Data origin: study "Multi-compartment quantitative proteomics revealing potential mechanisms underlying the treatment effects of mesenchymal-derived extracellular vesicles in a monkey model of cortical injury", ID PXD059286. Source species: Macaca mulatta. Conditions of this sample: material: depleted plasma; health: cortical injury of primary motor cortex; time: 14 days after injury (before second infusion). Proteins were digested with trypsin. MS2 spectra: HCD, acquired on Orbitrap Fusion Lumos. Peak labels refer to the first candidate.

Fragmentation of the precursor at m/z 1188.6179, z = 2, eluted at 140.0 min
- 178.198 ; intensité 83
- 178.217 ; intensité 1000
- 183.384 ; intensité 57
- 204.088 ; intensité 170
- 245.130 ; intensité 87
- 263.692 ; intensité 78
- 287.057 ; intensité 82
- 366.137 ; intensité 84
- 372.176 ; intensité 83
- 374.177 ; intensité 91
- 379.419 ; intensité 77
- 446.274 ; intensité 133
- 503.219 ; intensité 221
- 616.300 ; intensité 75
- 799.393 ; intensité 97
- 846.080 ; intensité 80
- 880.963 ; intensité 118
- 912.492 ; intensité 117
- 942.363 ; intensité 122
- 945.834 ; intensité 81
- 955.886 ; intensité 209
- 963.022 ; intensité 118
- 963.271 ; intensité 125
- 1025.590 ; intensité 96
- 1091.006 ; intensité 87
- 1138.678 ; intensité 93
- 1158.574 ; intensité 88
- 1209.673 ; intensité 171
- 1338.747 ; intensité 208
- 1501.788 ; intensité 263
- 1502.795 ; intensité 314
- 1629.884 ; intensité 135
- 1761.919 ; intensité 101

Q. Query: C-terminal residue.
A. Arginine, R.

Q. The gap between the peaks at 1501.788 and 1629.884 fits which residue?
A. gap=128.096; residue=lysine (K); residue mass=128.095

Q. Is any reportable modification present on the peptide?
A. Negative.

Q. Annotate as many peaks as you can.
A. 446.274 [y4], 799.393 [y7 +THD], 912.492 [y8 +L], 1025.590 [y9 +I], 1138.678 [y10 +L], 1209.673 [y11 +A], 1338.747 [y12 +E], 1501.788 [y13 +Y], 1629.884 [y14 +K], 880.963 [y15^2 +M], 245.130 [b2 +ML], 374.177 [b3 +E], 503.219 [b4 +E], 616.300 [b5 +I], 372.176 [internal-LEE], 1502.795 [y13 13C]

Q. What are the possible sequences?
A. MLEEIMKYEALILTHDASIR, probability 99%

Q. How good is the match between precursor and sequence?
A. Calculated m/z 1188.6187 implies an error of -0.7 ppm.

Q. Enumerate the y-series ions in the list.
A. y4, y7, y8, y9, y10, y11, y12, y13, y14 and y15.

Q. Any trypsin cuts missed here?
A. 1, located after K7.

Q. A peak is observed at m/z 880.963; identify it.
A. The m/z 880.963 peak is y15^2, meaning the last 15 residues (MKYEALILTHDASIR), charge 2+.